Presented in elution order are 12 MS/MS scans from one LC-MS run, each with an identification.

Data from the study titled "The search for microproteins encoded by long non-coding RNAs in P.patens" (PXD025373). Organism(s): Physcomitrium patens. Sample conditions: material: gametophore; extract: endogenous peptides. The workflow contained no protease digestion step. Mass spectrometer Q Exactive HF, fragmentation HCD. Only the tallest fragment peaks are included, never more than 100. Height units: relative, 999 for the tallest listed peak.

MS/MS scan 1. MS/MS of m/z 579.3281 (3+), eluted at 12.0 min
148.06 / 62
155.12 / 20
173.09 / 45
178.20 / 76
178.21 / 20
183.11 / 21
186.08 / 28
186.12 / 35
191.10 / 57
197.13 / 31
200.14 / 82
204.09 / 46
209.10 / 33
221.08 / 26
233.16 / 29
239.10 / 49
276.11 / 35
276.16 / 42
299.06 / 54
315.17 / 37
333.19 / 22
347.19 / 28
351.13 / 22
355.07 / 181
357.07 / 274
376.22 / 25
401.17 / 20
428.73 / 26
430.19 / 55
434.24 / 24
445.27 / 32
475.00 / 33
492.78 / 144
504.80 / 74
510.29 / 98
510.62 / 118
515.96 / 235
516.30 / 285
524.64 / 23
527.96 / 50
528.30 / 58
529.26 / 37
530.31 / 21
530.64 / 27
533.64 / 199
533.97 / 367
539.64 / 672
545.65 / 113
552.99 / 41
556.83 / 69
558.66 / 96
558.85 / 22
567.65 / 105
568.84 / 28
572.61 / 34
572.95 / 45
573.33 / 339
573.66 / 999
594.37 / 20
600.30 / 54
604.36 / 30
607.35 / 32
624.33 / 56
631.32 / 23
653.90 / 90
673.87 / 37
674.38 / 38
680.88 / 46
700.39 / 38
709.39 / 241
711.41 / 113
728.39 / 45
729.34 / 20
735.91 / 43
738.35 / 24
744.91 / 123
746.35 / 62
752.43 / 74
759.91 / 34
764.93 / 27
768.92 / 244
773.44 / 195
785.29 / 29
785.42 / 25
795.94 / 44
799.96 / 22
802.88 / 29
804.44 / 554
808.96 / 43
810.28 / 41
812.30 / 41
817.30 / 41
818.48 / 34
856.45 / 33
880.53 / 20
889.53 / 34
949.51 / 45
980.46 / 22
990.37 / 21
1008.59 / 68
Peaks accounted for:
y2 191.10
y4 376.22
y6 624.33
y7 752.43
y8 880.53
y10 1008.59
y10++ 504.80
y11++ 568.84
y12++ 604.36
y13++ 653.90
y14++ 711.41
y15++ 768.92
y16++ 804.44
b2 200.14
b3 315.17
b4 430.19
b5 529.26
b6 600.30
b7 728.39
b8 785.42
b9 856.45
b9++ 428.73
b10++ 492.78
b11++ 556.83
b12++ 607.35
b13++ 680.88
b14++ 709.39
b15++ 773.44
b16++ 808.96
y2-H2O 173.09
y15-H2O++ 759.91
b2-NH3 183.11
b14-H2O++ 700.39
b15-NH3++ 764.93
b16-H2O++ 799.96
parent-H2O+++ 573.33
parent-NH3+++ 573.66
internal KG 186.12
internal FGK 333.19
internal ADDV 401.17
internal KTFG 434.24
Sequences that fit:
- KADDVAKGAKKTFGKAT | 99%
Error: -0.2 ppm
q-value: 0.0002
Organism: Physcomitrium patens

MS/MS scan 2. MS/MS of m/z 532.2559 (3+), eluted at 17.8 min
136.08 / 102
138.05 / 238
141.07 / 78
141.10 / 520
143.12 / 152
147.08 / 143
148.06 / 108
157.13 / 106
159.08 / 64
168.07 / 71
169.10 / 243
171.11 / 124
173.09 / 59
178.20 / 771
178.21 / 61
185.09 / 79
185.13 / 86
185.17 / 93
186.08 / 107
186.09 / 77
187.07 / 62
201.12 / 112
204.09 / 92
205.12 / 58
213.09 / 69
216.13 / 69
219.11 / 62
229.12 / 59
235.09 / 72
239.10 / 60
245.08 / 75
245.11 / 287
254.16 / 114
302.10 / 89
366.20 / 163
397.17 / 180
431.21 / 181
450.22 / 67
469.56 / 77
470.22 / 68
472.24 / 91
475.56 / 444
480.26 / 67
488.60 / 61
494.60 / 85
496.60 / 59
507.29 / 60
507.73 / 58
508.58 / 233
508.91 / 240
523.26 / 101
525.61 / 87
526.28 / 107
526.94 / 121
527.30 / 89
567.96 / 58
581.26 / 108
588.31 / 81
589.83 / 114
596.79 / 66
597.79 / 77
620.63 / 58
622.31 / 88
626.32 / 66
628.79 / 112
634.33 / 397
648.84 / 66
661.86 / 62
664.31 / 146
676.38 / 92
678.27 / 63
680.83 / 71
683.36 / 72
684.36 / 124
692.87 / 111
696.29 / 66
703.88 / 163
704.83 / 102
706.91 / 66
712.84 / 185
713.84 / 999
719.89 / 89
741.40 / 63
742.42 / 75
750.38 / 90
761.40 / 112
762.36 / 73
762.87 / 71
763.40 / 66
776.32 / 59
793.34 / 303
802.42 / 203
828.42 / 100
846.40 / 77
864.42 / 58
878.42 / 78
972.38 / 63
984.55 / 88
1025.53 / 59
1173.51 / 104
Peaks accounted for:
y1 148.06
y2 235.09
y4 450.22
y5 581.26
y6 696.29
y7 793.34
y7++ 397.17
y11 1173.51
y13++ 713.84
y14++ 762.36
y14+++ 508.58
b2 169.10
b8 802.42
b13++ 680.83
y3-H2O++ 173.09
y6-H2O 678.27
y7-NH3 776.32
y13-H2O++ 704.83
a2 141.10
internal PRPPAD 634.33
y14+++ M+1 508.91
Sequences that fit:
- APPRPPADPDMSKSE | 99%
Error: +0.1 ppm
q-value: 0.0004
Organism: Physcomitrium patens

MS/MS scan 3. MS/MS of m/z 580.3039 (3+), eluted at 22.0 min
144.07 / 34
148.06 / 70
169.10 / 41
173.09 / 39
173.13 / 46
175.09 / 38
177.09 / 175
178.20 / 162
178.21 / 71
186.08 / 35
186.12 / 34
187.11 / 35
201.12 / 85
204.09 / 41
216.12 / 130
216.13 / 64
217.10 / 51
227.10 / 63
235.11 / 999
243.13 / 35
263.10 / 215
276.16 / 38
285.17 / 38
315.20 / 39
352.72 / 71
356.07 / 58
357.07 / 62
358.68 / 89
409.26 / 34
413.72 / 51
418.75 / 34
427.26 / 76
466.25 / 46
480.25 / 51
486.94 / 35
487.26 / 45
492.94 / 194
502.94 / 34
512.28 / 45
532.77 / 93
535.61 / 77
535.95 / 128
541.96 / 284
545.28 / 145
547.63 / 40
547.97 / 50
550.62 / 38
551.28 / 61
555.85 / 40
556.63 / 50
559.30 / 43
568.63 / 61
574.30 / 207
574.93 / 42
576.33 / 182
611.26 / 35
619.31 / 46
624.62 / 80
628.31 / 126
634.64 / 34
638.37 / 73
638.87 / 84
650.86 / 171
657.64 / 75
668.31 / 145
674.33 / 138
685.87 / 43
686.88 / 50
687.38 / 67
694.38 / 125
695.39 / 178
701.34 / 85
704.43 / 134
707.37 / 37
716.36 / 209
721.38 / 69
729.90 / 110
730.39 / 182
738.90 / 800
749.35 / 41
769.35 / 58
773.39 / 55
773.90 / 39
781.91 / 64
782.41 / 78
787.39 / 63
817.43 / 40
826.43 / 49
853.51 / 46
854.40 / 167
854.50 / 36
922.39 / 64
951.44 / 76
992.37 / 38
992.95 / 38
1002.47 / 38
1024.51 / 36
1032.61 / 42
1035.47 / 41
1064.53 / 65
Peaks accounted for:
y2 177.09
y6 576.33
y7 704.43
y7++ 352.72
y8++ 409.26
y10 1032.61
y12++ 638.37
y13++ 695.39
y14++ 738.90
y14+++ 492.94
y15+++ 541.96
b2 263.10
b8 922.39
b9 1035.47
b14++ 781.91
y13-NH3++ 686.88
y14-H2O++ 729.90
y14-NH3++ 730.39
b14-NH3++ 773.39
a2 235.11
parent-H2O+++ 574.30
internal LS-CO 173.13
internal KG 186.12
internal LS 201.12
y12++ M+1 638.87
y13-NH3++ M+1 687.38
b14++ M+1 782.41
Sequences that fit:
- DFSNDKTNLKGKTLSA | 99%
Error: +0.1 ppm
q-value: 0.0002
Organism: Physcomitrium patens

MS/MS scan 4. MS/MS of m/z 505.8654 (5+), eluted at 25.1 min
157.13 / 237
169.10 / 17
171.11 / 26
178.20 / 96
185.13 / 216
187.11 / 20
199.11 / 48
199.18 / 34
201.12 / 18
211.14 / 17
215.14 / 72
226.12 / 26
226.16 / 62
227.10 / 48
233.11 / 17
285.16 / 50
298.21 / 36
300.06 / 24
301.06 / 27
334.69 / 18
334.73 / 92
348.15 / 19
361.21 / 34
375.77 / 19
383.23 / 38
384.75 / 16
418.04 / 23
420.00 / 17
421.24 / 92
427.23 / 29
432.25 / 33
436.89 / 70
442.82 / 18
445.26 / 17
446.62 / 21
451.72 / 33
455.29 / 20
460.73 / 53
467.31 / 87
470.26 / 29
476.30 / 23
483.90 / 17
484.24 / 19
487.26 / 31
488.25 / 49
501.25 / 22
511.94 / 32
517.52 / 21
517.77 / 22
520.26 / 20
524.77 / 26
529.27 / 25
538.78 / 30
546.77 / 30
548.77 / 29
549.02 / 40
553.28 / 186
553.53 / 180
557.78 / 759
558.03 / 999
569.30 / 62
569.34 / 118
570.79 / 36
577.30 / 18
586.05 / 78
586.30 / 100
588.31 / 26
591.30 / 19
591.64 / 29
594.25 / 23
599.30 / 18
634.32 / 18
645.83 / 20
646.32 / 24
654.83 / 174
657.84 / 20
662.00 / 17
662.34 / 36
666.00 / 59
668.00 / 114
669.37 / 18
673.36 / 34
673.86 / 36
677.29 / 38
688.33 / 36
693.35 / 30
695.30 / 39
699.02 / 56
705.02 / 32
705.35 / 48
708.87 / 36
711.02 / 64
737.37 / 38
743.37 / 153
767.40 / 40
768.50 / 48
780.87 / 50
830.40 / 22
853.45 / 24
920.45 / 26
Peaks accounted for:
y2 233.11
y3 361.21
y4 432.25
y5 569.30
y5++ 285.16
y6++ 334.69
y8 853.45
y8++ 427.23
y10++ 520.26
y11++ 570.79
y13++ 654.83
y13+++ 436.89
y15++ 767.40
y15+++ 511.94
y17+++ 591.30
y18+++ 634.32
y19+++ 668.00
y20+++ 711.02
y21+++ 743.37
b2 185.13
b3 298.21
b17+++ 577.30
y13-H2O++ 645.83
y13-NH3++ 646.32
a2 157.13
internal PETEH 594.25
internal PETEHT 695.30
y17+++ M+1 591.64
Sequences that fit:
- ALIPETEHTPKPATGEGQVHAKVD | 99%
Error: -0.6 ppm
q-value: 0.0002
Organism: Physcomitrium patens

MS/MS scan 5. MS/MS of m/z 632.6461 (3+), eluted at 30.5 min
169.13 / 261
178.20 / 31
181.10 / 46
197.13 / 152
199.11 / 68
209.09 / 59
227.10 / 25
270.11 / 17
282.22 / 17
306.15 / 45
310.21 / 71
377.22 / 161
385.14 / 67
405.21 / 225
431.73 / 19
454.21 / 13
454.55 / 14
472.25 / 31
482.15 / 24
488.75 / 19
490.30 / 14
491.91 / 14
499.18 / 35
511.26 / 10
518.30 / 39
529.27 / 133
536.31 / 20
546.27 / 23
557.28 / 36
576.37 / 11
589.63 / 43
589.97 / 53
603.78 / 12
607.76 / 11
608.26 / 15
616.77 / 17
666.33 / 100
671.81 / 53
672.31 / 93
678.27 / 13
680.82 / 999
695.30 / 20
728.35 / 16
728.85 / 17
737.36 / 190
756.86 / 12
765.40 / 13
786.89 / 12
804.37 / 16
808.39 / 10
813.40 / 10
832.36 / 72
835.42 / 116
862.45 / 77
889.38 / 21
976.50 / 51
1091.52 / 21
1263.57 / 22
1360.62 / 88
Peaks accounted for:
y5 472.25
y6 529.27
y7 666.33
y8 765.40
y9 862.45
y9++ 431.73
y10 976.50
y10++ 488.75
y11 1091.52
y11++ 546.27
y12++ 603.78
y13 1263.57
y14 1360.62
y14++ 680.82
y15++ 737.36
y16++ 786.89
y17++ 835.42
y17+++ 557.28
y18+++ 589.63
b2 227.10
b5 536.31
y14-H2O++ 671.81
y14-NH3++ 672.31
y15-H2O++ 728.35
y15-NH3++ 728.85
b2-H2O 209.09
b3-H2O 306.15
b4-H2O 405.21
b5-H2O 518.30
a2 199.11
internal PV-CO 169.13
internal PV 197.13
internal PGD 270.11
internal PVL 310.21
internal PGDD 385.14
internal PGDDN 499.18
y18+++ M+1 589.97
Sequences that fit:
- EPPVLPGDDNPVHGPGGNK | 99%
Error: -0.5 ppm
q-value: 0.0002

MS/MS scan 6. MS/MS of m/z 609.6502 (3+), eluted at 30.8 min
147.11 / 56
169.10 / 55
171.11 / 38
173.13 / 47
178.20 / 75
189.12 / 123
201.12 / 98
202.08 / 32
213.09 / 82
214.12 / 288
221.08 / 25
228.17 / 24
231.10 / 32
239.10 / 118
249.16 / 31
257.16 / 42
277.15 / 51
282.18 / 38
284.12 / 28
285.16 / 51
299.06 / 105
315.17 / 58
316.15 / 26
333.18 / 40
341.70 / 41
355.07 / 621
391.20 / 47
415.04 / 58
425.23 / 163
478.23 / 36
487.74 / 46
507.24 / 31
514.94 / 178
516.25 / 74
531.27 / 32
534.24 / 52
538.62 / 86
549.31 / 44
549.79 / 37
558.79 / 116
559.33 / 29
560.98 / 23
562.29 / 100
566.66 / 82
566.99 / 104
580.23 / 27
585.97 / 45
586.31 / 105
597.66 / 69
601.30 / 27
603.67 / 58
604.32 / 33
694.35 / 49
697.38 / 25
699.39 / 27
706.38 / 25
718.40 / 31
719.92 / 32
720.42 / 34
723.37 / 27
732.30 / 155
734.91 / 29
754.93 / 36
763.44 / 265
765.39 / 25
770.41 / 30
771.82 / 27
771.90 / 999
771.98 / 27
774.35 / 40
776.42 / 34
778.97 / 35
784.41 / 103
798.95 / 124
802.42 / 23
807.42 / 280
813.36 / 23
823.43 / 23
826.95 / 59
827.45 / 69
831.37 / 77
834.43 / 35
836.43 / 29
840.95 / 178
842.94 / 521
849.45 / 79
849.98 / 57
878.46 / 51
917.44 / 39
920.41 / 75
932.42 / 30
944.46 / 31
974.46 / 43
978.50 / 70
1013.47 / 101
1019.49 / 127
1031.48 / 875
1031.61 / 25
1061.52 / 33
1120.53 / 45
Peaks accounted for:
y6 718.40
y7++ 425.23
y9 1061.52
y9++ 531.27
y12++ 723.37
y13++ 771.90
y14++ 807.42
y14+++ 538.62
y15++ 842.94
y15+++ 562.29
y16++ 878.46
y16+++ 585.97
b3 214.12
b4 285.16
b10 978.50
y15-NH3++ 834.43
a4 257.16
internal PERVPD 694.35
Sequences that fit:
- AAAAPERVPDMGKRNLM | 99%
Error: -0.2 ppm
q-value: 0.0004
Likely co-fragmented peptide: VTVKMGADDGGLG (2+), giving y2 189.12, b2 201.12, b5 559.33, b8 802.42, b9 917.44, y10 920.41, b10 974.46, y11 1019.49, b11 1031.48, y12 1120.53

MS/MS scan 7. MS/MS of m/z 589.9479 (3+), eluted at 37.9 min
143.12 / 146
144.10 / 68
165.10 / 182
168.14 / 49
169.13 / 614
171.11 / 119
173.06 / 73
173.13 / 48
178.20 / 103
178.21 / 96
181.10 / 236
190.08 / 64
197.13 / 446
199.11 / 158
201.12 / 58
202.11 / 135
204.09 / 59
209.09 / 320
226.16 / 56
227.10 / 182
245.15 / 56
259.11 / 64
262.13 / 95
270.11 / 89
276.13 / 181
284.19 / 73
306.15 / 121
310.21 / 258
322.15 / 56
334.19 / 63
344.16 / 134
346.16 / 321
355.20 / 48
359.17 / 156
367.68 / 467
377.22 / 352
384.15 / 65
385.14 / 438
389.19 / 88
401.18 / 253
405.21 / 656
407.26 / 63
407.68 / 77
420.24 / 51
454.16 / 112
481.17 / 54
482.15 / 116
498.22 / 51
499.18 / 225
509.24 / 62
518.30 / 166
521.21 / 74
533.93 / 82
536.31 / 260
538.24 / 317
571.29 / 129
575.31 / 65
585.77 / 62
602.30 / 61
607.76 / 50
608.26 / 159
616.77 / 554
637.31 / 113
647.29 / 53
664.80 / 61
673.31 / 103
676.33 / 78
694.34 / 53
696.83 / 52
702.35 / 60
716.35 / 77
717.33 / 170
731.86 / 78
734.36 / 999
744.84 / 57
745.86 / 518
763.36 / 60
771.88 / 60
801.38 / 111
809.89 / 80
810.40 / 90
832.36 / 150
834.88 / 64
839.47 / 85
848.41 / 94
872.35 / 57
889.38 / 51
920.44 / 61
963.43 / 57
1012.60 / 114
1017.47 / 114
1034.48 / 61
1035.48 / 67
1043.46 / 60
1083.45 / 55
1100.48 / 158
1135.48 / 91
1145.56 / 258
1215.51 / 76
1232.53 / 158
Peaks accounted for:
y2 190.08
y4 344.16
y5 401.18
y6 538.24
y7 637.31
y8 734.36
y8++ 367.68
y9 848.41
y10 963.43
y12 1135.48
y13 1232.53
y13++ 616.77
y14++ 673.31
b2 227.10
b5 536.31
b9 920.44
b10 1034.48
y2-NH3 173.06
y5-NH3 384.15
y6-NH3 521.21
y8-NH3 717.33
y8-NH3++ 359.17
y13-NH3 1215.51
y13-H2O++ 607.76
y13-NH3++ 608.26
y14-NH3++ 664.80
b2-H2O 209.09
b3-H2O 306.15
b4-H2O 405.21
b5-H2O 518.30
a2 199.11
internal PV-CO 169.13
internal PV 197.13
internal PGD 270.11
internal PVL 310.21
internal PVH 334.19
internal PGDD 385.14
internal PPVL 407.26
internal PGDDN 499.18
b10 M+1 1035.48
Sequences that fit:
- EPPVLPGDDNPVHGPGGN | 99%
Error: -0.3 ppm
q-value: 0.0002

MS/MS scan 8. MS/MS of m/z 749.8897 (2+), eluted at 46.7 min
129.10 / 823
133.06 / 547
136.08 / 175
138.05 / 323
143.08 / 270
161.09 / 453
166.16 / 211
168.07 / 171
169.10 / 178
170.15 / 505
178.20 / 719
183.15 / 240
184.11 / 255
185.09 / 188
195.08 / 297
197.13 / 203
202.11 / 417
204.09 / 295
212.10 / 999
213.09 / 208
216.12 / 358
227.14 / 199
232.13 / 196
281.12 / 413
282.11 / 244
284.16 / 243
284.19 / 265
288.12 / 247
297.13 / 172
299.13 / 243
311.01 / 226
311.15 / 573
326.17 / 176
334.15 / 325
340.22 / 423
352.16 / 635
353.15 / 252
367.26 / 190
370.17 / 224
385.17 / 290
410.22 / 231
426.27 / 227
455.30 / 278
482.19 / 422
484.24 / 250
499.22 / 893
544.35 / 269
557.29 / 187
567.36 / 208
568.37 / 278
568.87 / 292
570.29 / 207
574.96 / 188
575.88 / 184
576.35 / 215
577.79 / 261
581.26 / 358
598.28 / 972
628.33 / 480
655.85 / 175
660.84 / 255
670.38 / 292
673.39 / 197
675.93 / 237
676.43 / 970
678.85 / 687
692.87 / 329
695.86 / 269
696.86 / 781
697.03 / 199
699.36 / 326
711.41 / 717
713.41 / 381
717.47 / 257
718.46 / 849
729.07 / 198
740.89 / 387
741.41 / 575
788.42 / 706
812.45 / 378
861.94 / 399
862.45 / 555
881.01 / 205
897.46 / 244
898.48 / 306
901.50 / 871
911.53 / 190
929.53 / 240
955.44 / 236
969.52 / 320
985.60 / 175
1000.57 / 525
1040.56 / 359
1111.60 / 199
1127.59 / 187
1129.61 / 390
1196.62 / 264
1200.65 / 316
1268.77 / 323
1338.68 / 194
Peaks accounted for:
y2 161.09
y3 232.13
y6 544.35
y7 673.39
y8 788.42
y9 901.50
y10 1000.57
y11 1129.61
y12 1200.65
y14++ 692.87
b2 212.10
b3 299.13
b4 370.17
b5 499.22
b6 598.28
b9 955.44
b11 1196.62
b13 1338.68
y2-H2O 143.08
y11-H2O 1111.60
b2-NH3 195.08
b3-H2O 281.12
b3-NH3 282.11
b4-H2O 352.16
b4-NH3 353.15
b5-NH3 482.19
b6-NH3 581.26
b13-H2O++ 660.84
a2 184.11
a6 570.29
parent-H2O++ 740.89
internal SAE 288.12
internal PSAE 385.17
internal PSAEV 484.24
Sequences that fit:
- NPSAEVIDEKIAAAA | 99%
Error: -1.8 ppm
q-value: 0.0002
Organism: Physcomitrium patens

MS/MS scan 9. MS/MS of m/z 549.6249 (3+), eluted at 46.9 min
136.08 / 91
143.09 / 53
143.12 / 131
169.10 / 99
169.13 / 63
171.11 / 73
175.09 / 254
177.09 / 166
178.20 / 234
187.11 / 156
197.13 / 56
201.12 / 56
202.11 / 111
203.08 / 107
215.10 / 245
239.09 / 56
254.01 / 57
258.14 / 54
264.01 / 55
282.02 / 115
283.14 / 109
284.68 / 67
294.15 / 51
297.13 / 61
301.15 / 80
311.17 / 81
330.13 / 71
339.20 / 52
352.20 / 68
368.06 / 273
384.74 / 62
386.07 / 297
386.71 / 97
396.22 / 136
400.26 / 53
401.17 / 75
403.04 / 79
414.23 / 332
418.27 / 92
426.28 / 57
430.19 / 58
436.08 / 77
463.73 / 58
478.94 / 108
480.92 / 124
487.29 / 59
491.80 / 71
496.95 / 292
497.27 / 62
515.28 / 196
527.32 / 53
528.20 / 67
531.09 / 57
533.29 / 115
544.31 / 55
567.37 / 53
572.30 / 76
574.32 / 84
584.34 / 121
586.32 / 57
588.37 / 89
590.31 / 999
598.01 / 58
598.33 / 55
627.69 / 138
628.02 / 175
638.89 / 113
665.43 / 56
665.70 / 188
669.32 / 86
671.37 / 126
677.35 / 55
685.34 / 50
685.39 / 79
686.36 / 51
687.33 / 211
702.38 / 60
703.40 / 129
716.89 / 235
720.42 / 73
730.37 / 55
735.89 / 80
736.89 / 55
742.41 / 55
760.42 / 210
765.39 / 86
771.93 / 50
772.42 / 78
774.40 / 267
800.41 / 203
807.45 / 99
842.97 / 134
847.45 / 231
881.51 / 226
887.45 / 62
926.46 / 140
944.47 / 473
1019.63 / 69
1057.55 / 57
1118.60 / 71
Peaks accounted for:
y2 177.09
y4 418.27
y5 533.29
y6 590.31
y7 703.40
y7++ 352.20
y8 760.42
y9 847.45
y12 1118.60
y15++ 716.89
y16++ 774.40
b2 215.10
b3 330.13
b4 401.17
b7 687.33
b8 800.41
b9 887.45
b10 944.47
b11 1057.55
b15++ 735.89
y4-H2O 400.26
y4-NH3++ 201.12
y5-H2O 515.28
y5-H2O++ 258.14
y6-H2O 572.30
y7-H2O 685.39
y8-H2O 742.41
y16-H2O++ 765.39
b7-H2O 669.32
b10-H2O 926.46
b10-H2O++ 463.73
a2 187.11
a8 772.42
internal GL-CO 143.12
internal GL 171.11
internal GDK 301.15
internal LGDK 414.23
internal DDAK 430.19
Sequences that fit:
- VDDAKSALSGLGDKLTG | 99%
Error: +0.4 ppm
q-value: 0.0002
Organism: Physcomitrium patens

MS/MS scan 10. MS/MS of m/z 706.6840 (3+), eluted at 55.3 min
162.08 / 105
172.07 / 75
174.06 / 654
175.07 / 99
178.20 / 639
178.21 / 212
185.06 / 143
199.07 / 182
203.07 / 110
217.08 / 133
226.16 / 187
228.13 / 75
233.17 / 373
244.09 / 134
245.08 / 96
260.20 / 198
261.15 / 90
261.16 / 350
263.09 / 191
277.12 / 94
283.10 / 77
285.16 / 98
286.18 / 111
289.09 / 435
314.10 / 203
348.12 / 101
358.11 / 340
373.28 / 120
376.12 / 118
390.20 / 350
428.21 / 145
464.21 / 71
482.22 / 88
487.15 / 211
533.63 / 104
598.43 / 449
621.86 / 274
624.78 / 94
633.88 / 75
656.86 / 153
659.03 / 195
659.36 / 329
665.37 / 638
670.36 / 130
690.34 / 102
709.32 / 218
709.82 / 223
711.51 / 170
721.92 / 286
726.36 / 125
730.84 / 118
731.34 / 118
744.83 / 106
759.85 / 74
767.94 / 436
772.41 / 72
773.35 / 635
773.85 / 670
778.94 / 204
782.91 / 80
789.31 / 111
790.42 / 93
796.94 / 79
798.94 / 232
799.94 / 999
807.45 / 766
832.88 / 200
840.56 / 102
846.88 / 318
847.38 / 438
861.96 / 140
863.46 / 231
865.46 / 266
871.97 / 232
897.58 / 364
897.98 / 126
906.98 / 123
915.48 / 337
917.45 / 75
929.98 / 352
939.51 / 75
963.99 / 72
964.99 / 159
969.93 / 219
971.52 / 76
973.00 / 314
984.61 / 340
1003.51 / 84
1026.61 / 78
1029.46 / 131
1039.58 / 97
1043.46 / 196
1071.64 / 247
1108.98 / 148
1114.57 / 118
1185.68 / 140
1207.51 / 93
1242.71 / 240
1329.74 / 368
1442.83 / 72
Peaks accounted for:
y2 260.20
y3 373.28
y5 598.43
y6 711.51
y7 840.56
y8 897.58
y9 984.61
y10 1071.64
y11 1185.68
y12 1242.71
y12++ 621.86
y13 1329.74
y13++ 665.37
y14 1442.83
y14++ 721.92
y15++ 778.94
y16++ 807.45
y17++ 871.97
y18++ 915.48
y19++ 973.00
b1 174.06
b2 289.09
b3 376.12
b7 789.31
y13-NH3++ 656.86
y16-NH3++ 798.94
y17-NH3++ 863.46
y18-NH3++ 906.98
y19-H2O++ 963.99
b3-H2O 358.11
b4-H2O 487.15
a3 348.12
internal GN 172.07
internal SS 175.07
internal DS-H2O 185.06
internal SE-H2O 199.07
internal DS 203.07
internal SE 217.08
internal PK 226.16
internal NL 228.13
internal GNL 285.16
Sequences that fit:
- (ac)-MDSEGNLSGNSSGELPKILK | 99%
Error: -0.4 ppm
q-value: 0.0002
Organism: Physcomitrium patens

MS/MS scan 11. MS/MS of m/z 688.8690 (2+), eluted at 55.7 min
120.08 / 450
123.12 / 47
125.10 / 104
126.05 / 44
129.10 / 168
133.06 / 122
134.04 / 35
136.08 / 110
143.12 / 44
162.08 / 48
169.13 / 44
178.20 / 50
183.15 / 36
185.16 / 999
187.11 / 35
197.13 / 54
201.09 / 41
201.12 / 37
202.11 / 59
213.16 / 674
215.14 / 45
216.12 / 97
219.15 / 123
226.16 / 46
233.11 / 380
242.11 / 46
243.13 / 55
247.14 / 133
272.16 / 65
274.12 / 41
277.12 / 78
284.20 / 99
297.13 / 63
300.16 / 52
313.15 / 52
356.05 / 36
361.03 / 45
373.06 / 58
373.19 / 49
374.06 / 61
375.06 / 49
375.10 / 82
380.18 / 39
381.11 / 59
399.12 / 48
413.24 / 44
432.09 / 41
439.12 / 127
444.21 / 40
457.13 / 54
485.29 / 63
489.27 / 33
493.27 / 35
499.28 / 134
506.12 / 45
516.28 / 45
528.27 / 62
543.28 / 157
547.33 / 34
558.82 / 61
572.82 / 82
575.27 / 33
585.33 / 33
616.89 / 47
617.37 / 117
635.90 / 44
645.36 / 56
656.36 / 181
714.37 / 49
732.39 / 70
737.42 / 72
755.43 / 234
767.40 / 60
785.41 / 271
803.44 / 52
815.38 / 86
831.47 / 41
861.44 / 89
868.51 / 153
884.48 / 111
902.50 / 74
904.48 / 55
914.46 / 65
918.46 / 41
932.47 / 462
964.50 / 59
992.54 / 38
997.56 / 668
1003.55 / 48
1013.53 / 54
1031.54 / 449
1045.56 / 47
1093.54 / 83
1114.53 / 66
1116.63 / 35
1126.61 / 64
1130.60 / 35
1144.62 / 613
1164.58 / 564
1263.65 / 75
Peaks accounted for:
y1 134.04
y2 233.11
y3 380.18
y8 964.50
y9 1093.54
y10 1164.58
y11 1263.65
b2 213.16
b3 284.20
b4 413.24
b5 528.27
b6 656.36
b7 755.43
b8 868.51
b9 997.56
b9++ 499.28
b10 1144.62
b10++ 572.82
y7-H2O 831.47
b7-H2O 737.42
b10-H2O 1126.61
a2 185.16
a10 1116.63
internal AE 201.09
internal IE-CO 215.14
internal FV-CO 219.15
internal IE 243.13
internal FV 247.14
internal EF 277.12
internal VAE 300.16
internal AEDK 444.21
internal VIEF 489.27
F immonium 120.08
Sequences that fit:
- IVAEDKVIEFVD | 99%
Error: -0.0 ppm
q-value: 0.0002
Organism: Physcomitrium patens

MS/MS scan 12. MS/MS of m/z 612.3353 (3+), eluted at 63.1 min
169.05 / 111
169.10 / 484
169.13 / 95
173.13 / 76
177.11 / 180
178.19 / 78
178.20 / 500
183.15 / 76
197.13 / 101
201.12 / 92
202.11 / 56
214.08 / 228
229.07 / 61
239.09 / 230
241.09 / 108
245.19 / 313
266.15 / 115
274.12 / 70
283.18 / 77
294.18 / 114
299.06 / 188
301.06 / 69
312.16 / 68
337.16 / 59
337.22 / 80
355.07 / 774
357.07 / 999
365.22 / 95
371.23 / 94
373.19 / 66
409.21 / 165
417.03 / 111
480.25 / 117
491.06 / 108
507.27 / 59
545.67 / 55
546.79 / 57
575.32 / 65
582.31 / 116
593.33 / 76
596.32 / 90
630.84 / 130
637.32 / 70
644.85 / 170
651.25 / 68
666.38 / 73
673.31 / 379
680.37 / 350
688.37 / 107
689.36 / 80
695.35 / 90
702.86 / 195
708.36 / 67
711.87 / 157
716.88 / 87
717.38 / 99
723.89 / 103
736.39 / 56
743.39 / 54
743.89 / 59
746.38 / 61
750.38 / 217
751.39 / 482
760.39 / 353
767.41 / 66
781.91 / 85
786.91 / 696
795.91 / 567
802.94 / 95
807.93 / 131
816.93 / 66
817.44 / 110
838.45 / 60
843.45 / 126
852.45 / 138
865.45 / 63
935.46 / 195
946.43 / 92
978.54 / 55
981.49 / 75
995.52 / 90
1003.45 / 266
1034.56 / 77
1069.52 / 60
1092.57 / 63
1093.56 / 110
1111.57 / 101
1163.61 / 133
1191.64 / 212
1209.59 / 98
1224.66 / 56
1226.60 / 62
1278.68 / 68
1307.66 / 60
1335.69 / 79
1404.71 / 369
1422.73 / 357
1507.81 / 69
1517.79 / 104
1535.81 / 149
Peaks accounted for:
y2 245.19
b2 169.10
b3 266.15
b4 365.22
b5 480.25
b6 593.33
b7 708.36
b10 1034.56
b11 1163.61
b11++ 582.31
b12++ 630.84
b13++ 680.37
b14++ 723.89
b16++ 795.91
b17++ 852.45
y4-H2O 371.23
y12-H2O 1224.66
b6-H2O 575.32
b15-H2O++ 743.39
b15-NH3++ 743.89
b16-H2O++ 786.91
b17-H2O++ 843.45
a4 337.22
internal PPV 294.18
internal PVD 312.16
internal PPVD 409.21
internal PPVDID 637.32
Sequences that fit:
- APPVDIDGIREPVSGSLL | 99%
Error: +0.2 ppm
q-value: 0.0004
Organism: Physcomitrium patens